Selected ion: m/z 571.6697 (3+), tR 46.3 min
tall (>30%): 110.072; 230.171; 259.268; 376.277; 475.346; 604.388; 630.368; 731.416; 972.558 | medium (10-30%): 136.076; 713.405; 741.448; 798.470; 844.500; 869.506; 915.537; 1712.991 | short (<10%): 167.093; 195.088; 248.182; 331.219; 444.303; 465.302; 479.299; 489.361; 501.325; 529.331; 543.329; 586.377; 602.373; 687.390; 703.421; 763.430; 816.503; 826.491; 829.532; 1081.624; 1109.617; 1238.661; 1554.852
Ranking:
1. [+229.1629]-TLGETIAGHEVK[+229.1629]: 0.99
Mods: a TMT 6/10/11-plex tag on the N-terminus and a TMT 6/10/11-plex tag on K12
Formula: C70[13C]8H131N17[15N]2O23
Calculated monoisotopic mass: 1711.9874 Da
Mass error: -0.1 ppm
Matched intensity: 76%
From protein: Dihydroxy-acid dehydratase (ilvD, P51785)
Residues: 349-360
Neutral mass: 1711.987 Da
Residues whose order the peaks leave open: none
Annotated peaks: {"731.42": "b5", "376.28": "y1", "604.39": "y3", "475.35": "y2", "110.07": "immonium H", "230.17": "intact tag", "972.56": "b8", "630.37": "b4", "798.47": "y5", "741.45": "y4", "915.54": "b7", "844.50": "b6", "869.51": "y6", "713.41": "b5-18", "1712.99": "parent", "703.42": "a5", "195.09": "internal-GH", "501.33": "b3", "1238.66": "b10", "816.50": "a6", "586.38": "y3-18", "331.22": "b1", "444.30": "b2", "1081.62": "a9", "602.37": "a4", "826.49": "b6-18", "167.09": "internal-GH-28", "1109.62": "b9"}

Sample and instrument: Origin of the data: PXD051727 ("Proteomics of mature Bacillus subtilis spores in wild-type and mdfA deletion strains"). Sample origin: Bacillus subtilis PY79. Recorded for this sample: strain: PY79; material: mature spores; extract: high pH reversed-phase peptide fraction; fraction: 3. Digested with trypsin. The instrument in this experiment was Orbitrap Fusion.